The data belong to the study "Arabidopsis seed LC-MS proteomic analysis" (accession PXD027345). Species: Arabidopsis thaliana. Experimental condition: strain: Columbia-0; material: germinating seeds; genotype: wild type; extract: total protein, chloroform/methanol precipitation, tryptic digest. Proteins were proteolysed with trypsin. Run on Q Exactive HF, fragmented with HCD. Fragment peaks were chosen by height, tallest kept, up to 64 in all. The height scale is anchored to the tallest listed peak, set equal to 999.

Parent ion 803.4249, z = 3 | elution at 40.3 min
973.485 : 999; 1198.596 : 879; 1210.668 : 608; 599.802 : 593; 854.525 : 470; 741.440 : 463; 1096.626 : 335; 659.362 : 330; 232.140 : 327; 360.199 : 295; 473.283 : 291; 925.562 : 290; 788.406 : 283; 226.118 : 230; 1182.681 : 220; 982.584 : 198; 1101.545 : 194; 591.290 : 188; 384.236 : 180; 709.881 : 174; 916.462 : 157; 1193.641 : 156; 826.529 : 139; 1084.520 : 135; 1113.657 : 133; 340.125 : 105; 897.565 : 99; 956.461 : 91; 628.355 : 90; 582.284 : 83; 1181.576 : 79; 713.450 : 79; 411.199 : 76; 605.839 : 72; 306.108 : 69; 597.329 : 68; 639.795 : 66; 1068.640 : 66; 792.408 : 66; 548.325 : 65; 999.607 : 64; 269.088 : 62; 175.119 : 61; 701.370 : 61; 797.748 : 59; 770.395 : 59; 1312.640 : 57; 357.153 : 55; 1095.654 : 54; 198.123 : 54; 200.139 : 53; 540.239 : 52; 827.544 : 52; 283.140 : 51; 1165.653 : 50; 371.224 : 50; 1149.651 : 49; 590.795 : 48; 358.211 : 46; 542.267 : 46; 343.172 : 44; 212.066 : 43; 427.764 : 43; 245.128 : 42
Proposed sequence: NLRPFLIAGNNPQGQEWLQGR
P(correct): 99%
Error: +0.8 ppm
Matched intensity: 90%
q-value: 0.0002
Measured neutral mass: 2407.253 Da
Order not fixed by the main ion series: N1-R3, P4-F5
Fragment annotation:
  175.119 y1
  198.123 internal PQ-CO
  200.139 a2
  226.118 internal PQ
  232.140 y2
  245.128 internal PF
  283.140 internal PQG
  343.172 y3-NH3
  357.153 internal AGNN
  358.211 internal PFL
  360.199 y3
  371.224 b6^2
  384.236 b3
  411.199 internal PQGQ
  427.764 b7^2
  473.283 y4
  540.239 internal PQGQE
  542.267 y9-H2O^2
  590.795 y10-H2O^2
  591.290 y10-NH3^2
  597.329 b11-NH3^2
  599.802 y10^2
  605.839 b11^2
  628.355 b5
  659.362 y5
  709.881 b13-NH3^2
  713.450 a6
  741.440 b6
  770.395 y6-H2O
  788.406 y6
  797.748 prec-NH3^3
  826.529 a7
  854.525 b7
  897.565 a8
  916.462 y7
  925.562 b8
  956.461 y8-NH3
  973.485 y8
  982.584 b9
  1084.520 y9-NH3
  1096.626 b10
  1101.545 y9
  1181.576 y10-NH3
  1182.681 a11
  1193.641 b11-NH3
  1198.596 y10
  1210.668 b11
  1312.640 y11